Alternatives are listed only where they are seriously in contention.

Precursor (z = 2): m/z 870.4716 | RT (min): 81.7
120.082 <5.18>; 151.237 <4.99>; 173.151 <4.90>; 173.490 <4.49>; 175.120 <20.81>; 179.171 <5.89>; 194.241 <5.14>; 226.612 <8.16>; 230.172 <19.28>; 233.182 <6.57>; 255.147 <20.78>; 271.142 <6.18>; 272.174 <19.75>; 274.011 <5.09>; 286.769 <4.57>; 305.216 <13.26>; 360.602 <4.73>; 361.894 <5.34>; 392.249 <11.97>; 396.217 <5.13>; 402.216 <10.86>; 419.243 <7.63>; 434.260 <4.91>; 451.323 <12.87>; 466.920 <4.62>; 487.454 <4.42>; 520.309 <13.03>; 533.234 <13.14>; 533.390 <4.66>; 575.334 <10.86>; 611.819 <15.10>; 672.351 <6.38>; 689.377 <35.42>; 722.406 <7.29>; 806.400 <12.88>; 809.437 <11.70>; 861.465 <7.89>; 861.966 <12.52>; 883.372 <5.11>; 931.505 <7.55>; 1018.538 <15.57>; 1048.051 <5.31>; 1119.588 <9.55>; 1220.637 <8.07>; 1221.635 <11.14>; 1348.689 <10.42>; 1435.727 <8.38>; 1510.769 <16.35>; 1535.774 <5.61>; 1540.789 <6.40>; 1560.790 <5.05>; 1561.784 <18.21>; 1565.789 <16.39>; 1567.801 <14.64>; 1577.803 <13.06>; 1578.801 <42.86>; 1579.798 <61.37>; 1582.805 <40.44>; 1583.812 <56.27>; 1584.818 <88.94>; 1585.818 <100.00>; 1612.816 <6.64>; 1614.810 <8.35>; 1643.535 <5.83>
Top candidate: (tmtpro)-SQTTSLENGVFPR
Confidence: 99%
Other contenders: none close
PTMs: a TMTpro tag on the N-terminus
Molecular formula: C69[13C]7H123N19[15N]2O25
Share of listed intensity explained: 29%
Bond coverage: 10 of 12
Species: Mus musculus
Order taken from the database: L6-E7, G9-V10
Peak assignments: 689.377: y6 | 175.120: y1 | 255.147: y2-NH3 | 272.174: y2 | 1018.538: y9 | 305.216: tag ion | 520.309: b2 | 861.966: parent-NH3++ | 392.249: b1 | 809.437: b5 | 1221.635: y11 isotope | 402.216: y3-NH3 | 575.334: y5 | 1348.689: y12 | 1119.588: y10 | 1220.637: y11 | 861.465: parent-H2O++ | 419.243: y3 | 931.505: y8 | 722.406: b4 | 672.351: y6-NH3 | 271.142: int. NGV | 120.082: immonium F

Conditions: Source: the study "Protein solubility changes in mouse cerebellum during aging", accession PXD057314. Organism of origin: Mus musculus. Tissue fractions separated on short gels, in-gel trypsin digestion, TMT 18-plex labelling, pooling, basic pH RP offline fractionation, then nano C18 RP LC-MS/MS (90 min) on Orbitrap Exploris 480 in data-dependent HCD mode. The proteins were cleaved with trypsin. Setup: Orbitrap Exploris 480, HCD.